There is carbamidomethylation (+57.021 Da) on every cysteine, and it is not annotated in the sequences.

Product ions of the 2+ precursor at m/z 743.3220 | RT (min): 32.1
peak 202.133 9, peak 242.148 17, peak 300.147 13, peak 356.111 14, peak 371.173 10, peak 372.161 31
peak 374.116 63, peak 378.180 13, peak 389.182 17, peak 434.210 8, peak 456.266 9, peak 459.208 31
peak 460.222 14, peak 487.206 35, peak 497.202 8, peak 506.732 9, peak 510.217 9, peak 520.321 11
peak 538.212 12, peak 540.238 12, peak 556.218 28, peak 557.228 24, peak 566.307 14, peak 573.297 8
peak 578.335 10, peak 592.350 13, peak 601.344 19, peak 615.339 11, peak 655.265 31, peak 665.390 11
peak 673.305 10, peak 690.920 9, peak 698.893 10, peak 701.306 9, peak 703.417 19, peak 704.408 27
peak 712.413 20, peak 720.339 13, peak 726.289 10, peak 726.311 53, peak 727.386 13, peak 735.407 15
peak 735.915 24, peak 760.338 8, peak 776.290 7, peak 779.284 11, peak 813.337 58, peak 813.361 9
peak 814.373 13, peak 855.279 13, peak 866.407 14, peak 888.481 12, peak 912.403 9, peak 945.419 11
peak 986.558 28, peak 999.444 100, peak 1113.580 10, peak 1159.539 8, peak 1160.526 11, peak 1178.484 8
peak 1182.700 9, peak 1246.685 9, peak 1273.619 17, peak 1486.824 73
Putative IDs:
#1 (+42.01)-TDDISVSADYSDR - 99%
Modifications: acetylation on the N-terminus | Chemical formula: C60H92N16O28 | Calculated monoisotopic mass: 1484.6267 Da | Precursor error: +1.9 ppm | Intensity explained: 39% | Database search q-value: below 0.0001 | Protein: DUF4112 domain-containing protein (CCNA_02460, A0A0H3CAI2) | Protein's organism: Caulobacter vibrioides | Observed mass: 1484.629 Da | Order not fixed by the main ion series: T1-D3, Y10-R13
Ions assigned: 999.444 (y9), 374.116 (b3), 813.337 (y7), 726.311 (y6), 487.206 (b4), 655.265 (y5), 459.208 (a4), 556.218 (b5-H2O), 356.111 (b3-H2O), 540.238 (y4), 673.305 (b6), 912.403 (y8), 813.361 (b8-H2O), 760.338 (b7), 1178.484 (b11-H2O)

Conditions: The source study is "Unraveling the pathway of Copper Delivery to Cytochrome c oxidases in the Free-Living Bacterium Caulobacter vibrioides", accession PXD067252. organism=Caulobacter vibrioides NA1000. Experimental condition: strain: NA1000; material: whole cells. The enzyme used for digestion was trypsin. Spectrometer: timsTOF Pro.